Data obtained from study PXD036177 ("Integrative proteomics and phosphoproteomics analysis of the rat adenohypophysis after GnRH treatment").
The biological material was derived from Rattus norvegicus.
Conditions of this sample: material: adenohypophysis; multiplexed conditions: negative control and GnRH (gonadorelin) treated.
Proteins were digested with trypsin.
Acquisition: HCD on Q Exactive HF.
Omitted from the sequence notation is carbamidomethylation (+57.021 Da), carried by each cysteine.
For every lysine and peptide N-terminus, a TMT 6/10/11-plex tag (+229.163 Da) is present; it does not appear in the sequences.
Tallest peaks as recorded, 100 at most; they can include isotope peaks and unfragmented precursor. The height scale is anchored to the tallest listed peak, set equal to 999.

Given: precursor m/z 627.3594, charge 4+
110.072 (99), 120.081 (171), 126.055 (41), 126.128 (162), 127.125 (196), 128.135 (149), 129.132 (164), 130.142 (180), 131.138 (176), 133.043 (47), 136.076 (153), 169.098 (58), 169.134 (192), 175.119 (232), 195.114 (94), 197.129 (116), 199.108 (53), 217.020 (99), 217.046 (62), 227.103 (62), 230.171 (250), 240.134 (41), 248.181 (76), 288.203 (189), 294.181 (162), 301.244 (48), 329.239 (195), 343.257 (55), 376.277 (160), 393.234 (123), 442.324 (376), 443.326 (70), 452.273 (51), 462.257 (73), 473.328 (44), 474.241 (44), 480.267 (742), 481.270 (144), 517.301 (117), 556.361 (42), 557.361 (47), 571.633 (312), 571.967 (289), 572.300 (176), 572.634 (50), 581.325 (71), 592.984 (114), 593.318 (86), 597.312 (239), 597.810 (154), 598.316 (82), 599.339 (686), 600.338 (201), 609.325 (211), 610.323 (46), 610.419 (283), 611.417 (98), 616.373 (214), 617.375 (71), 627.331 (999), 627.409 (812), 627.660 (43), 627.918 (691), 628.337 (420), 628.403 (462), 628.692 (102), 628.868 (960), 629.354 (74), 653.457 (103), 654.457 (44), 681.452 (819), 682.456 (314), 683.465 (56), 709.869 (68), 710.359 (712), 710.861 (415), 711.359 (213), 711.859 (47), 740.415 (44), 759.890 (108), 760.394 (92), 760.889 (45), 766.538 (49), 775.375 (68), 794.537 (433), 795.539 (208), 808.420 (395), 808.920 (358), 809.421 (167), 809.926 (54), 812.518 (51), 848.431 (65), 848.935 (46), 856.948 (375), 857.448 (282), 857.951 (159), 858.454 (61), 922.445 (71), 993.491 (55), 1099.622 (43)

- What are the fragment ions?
  tag reporter = 126.128, tag reporter = 127.125, tag reporter = 128.135, tag reporter = 129.132, tag reporter = 130.142, tag reporter = 131.138, immonium C(cam) = 133.043, immonium Y = 136.076, int(PA) = 169.098, int(PV-CO) = 169.134, y1 = 175.119, int(PP) = 195.114, int(PV) = 197.129, int(PQ(+0.98)-CO) = 199.108, int(PQ(+0.98)) = 227.103, whole tag = 230.171, int(PAA) = 240.134, y2 = 288.203, int(PPV) = 294.181, a1 = 301.244, b1 = 329.239, b2 = 442.324, b2 isotope = 443.326, y14³⁺ = 571.633, y14³⁺ isotope = 571.967, y14³⁺ 2nd isotope = 572.300, y14³⁺ 3rd isotope = 572.634, y9²⁺ = 597.312, y9²⁺ isotope = 597.810, y9²⁺ 2nd isotope = 598.316, y15³⁺ = 609.325, b4 = 610.419, b4 isotope = 611.417, a5 = 653.457, a5 isotope = 654.457, b5 = 681.452, b5 isotope = 682.456, b5 2nd isotope = 683.465, y11²⁺ = 710.359, y11²⁺ isotope = 710.861, y11²⁺ 2nd isotope = 711.359, y11²⁺ 3rd isotope = 711.859, y12²⁺ = 759.890, y12²⁺ isotope = 760.394, y12²⁺ 2nd isotope = 760.889, a6 = 766.538, b6 = 794.537, b6 isotope = 795.539, y13²⁺ = 808.420, y13²⁺ isotope = 808.920, y13²⁺ 2nd isotope = 809.421, y13²⁺ 3rd isotope = 809.926, y14-NH3²⁺ = 848.431, y14-NH3²⁺ isotope = 848.935, y14²⁺ = 856.948, y14²⁺ isotope = 857.448, y14²⁺ 2nd isotope = 857.951, y14²⁺ 3rd isotope = 858.454

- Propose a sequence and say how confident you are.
  VLPAALPPVPQ(+0.98)PVCTYRELR
Reliability: 0.95